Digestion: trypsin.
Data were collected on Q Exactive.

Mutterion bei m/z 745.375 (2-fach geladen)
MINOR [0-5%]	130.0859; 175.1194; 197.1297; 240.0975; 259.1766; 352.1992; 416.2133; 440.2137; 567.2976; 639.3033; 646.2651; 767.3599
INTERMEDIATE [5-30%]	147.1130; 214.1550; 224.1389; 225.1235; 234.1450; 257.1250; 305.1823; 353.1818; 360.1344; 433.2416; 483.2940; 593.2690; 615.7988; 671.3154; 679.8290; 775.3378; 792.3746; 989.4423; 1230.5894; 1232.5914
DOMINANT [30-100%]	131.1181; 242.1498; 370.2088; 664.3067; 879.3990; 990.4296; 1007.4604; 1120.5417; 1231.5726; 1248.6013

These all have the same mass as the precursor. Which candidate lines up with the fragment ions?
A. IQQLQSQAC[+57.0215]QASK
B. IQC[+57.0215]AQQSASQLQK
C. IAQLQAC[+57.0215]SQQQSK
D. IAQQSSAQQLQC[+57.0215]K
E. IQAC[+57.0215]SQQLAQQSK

A, that is, IQQLQSQAC[+57.0215]QASK. b and y ions with a match: 14 for A, 3 for B, 3 for C, 1 for D and 4 for E.

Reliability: very high
Identified fragments: y_1-NH3 at 130.0859, y_1 at 147.1130, a_2 at 214.1550, b_2-H2O at 224.1389, b_2-NH3 at 225.1235, y_2 at 234.1450, b_2 at 242.1498, QQ internal at 257.1250, y_3 at 305.1823, b_3-H2O at 352.1992, b_3-NH3 at 353.1818, QAC[+57.0215] internal at 360.1344, b_3 at 370.2088, y_4-NH3 at 416.2133, y_4 at 433.2416, b_4 at 483.2940, y_5 at 593.2690, y_11-H2O^2 at 615.7988, y_6 at 664.3067, y_12-H2O^2 at 679.8290, y_7-NH3 at 775.3378, y_7 at 792.3746, y_8 at 879.3990, y_9-H2O at 989.4423, y_9-NH3 at 990.4296, y_9 at 1007.4604, y_10 at 1120.5417, y_11-H2O at 1230.5894, y_11-NH3 at 1231.5726, y_11 at 1248.6013